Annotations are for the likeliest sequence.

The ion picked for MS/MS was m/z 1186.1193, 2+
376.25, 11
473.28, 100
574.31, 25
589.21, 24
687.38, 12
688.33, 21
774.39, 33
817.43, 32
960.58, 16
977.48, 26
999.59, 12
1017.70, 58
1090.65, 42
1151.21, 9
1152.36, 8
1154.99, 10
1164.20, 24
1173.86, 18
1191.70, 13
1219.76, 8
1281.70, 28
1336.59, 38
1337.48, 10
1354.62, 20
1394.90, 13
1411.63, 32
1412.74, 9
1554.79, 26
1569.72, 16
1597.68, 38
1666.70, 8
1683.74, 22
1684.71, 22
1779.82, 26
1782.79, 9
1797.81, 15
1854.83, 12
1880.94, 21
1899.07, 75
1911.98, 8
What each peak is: 376.25 [y(1)], 473.28 [y(2)], 574.31 [y(3)], 687.38 [y(4)], 774.39 [y(5)], 960.58 [y(6)], 1017.70 [y(7)], 1281.70 [y(9)], 1394.90 [y(10)], 1554.79 [y(11)], 1683.74 [y(12)], 1782.79 [y(13)], 1911.98 [y(14)], 589.21 [b(3)], 688.33 [b(4)], 817.43 [b(5)], 977.48 [b(6)], 1090.65 [b(7)], 1354.62 [b(9)], 1411.63 [b(10)], 1597.68 [b(11)], 1797.81 [b(13)], 1899.07 [b(14)], 999.59 [y(7)-H2O], 1336.59 [b(9)-H2O], 1666.70 [b(12)-H2O], 1779.82 [b(13)-H2O], 1880.94 [b(14)-H2O], 1569.72 [a(11)], 1337.48 [b(9)-H2O 13C], 1412.74 [b(10) 13C]
Leading candidate: (tmt)-TEEVEC(cam)LTYGWSLTPK(tmt) (0.99)
Molecular formula: C101[13C]8H169N21[15N]2O33S; Explained intensity: 87%; Protein's organism: Homo sapiens; Precursor neutral mass: 2370.224 Da

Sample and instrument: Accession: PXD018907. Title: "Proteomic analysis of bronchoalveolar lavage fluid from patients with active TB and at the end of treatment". Sample source (organism): Homo sapiens. The sample: material: bronchoalveolar lavage fluid supernatant; mixed groups: active TB pretreatment and end of treatment in one TMT set; extract: albumin and IgG depleted, C18 StageTip fractionated peptides; fraction: fraction 6. The protein sample was treated with trypsin for digestion. Precursors were fragmented using CID; instrument: Orbitrap Fusion Lumos. Expect fragment mass errors of up to 0.5 m/z.